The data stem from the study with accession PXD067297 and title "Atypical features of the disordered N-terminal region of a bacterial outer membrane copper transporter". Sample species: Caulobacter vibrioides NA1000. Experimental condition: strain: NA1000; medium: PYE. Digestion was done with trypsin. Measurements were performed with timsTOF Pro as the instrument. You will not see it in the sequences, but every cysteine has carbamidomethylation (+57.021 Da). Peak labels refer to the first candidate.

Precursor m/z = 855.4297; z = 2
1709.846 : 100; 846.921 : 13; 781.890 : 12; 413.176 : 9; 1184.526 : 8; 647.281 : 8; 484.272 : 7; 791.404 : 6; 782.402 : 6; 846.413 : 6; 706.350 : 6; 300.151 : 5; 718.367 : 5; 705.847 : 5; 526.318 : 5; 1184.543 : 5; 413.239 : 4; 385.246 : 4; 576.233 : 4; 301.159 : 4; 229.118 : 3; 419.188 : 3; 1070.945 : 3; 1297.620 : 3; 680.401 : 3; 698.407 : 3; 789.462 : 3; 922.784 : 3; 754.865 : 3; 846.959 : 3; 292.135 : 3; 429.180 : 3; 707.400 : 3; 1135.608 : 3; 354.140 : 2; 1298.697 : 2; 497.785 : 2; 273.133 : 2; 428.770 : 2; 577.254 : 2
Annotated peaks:
413.176 → y3
576.233 → y4
647.281 → y5
1184.526 → y10
1297.620 → y11
705.847 → y12(2+)
300.151 → b3
413.239 → b4
526.318 → b5
698.407 → b7
781.890 → b14(2+)
754.865 → y13-NH3(2+)
680.401 → b7-H2O
846.413 → precursor-H2O(2+)
846.921 → precursor-NH3(2+)
1709.846 → precursor
354.140 → internal THD
706.350 → y12(2+) 13C
Hits:
- LADLLATHDIAYHQE 0.99
Modifications: none; Molecular formula: C76H116N20O25; Explained intensity: 72%; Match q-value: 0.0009; From protein: DNA ligase (ligA, B8H5Y7); Organism: Caulobacter vibrioides; Precursor neutral mass: 1708.845 Da; Peptide ends: one end was not made by the enzyme; Order not fixed by the main ion series: L1-D3, A6-T7, H8-I10, H13-Q14